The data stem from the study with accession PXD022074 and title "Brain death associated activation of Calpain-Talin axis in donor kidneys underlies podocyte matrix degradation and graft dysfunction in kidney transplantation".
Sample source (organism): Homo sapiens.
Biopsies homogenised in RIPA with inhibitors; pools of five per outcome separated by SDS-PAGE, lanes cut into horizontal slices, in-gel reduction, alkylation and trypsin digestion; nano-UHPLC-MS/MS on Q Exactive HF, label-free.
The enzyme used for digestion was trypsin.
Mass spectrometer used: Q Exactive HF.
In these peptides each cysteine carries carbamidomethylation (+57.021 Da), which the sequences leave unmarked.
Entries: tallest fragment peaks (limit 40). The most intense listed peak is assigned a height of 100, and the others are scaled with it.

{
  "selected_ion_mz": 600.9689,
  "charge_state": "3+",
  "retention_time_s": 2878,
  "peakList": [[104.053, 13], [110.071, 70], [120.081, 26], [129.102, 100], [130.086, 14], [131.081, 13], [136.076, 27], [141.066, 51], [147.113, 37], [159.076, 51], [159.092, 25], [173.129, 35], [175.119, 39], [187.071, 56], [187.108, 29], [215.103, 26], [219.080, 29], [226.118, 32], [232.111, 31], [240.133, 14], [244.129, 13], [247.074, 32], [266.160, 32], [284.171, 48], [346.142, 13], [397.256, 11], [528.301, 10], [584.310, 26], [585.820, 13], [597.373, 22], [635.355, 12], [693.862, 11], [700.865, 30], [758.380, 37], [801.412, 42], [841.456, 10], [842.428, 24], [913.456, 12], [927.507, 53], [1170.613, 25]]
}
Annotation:
y1 +K	147.113
y2 +H	284.171
y3 +L	397.256
y5 +SL	597.373
y8 +SGW	927.507
y9²⁺ +K	528.301
y10 +D	1170.613
y10²⁺	585.820
y11²⁺ +V	635.355
y12²⁺ +M	700.865
y13²⁺ +D	758.380
b2 +AD	187.071
y1-H2O	129.102
y1-NH3	130.086
y2-H2O	266.160
a2	159.076
internal DV-CO	187.108
internal DV	215.103
internal DM-CO	219.080
internal DK	244.129
internal DM	247.074
internal VDM	346.142
immonium M	104.053
immonium H	110.071
immonium W	159.092
Rank 1: ADVDMVDKSGWSLLHK
Certainty: 99%
Mods: none; Molecular formula: C79H125N21O25S; Calculated mass: 1799.8876 Da; Precursor mass error: -1.5 ppm; Share of listed intensity explained: 67%; Bond coverage: 11 of 15; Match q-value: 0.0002; Organism: Homo sapiens; Residues whose order the peaks leave open: A1-D2, S9-W11, S12-L13